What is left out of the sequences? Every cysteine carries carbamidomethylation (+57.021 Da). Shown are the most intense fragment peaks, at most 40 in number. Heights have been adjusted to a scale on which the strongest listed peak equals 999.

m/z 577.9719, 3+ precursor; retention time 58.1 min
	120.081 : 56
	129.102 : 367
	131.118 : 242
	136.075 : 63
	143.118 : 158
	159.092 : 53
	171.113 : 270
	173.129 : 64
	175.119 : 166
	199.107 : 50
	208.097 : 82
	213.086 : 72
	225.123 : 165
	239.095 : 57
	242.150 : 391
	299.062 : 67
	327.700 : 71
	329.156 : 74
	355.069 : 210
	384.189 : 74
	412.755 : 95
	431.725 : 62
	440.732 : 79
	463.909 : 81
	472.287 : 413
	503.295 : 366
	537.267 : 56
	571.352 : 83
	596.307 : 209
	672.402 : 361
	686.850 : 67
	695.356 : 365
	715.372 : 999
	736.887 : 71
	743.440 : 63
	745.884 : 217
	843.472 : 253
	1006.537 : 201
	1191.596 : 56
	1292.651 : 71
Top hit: LQTPTGQYKPDSGALR
Assignment confidence: very strong
Molecular formula: C75H122N22O25; Calculated monoisotopic mass: 1730.8951 Da; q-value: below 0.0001; Protein: PsbP C-terminal domain-containing protein (CHLRE_08g362900v5, A0A2K3DGM6); Protein positions: 237-252; Taxon: Chlamydomonas reinhardtii; Observed mass: 1730.894 Da
Peak labels: 175.119 is y1; 503.295 is y5; 715.372 is y7; 843.472 is y8; 1006.537 is y9; 1191.596 is y11; 596.307 is y11++; 1292.651 is y12; 695.356 is y13++; 463.909 is y13+++; 745.884 is y14++; 242.150 is b2; 686.850 is y13-NH3++; 736.887 is y14-H2O++; 225.123 is b2-NH3; 171.113 is internal-TP-CO; 199.107 is internal-TP; 213.086 is internal-PD; 384.189 is internal-PTGQ; 136.075 is immonium Y

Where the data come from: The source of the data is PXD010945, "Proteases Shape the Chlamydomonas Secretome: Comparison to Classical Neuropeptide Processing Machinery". Sample from Chlamydomonas reinhardtii. The sample: material: soluble secretome of mating gametes; extract: SDS-PAGE gel slice, tryptic digest. Enzyme used for proteolysis: trypsin. Acquired on Orbitrap Fusion.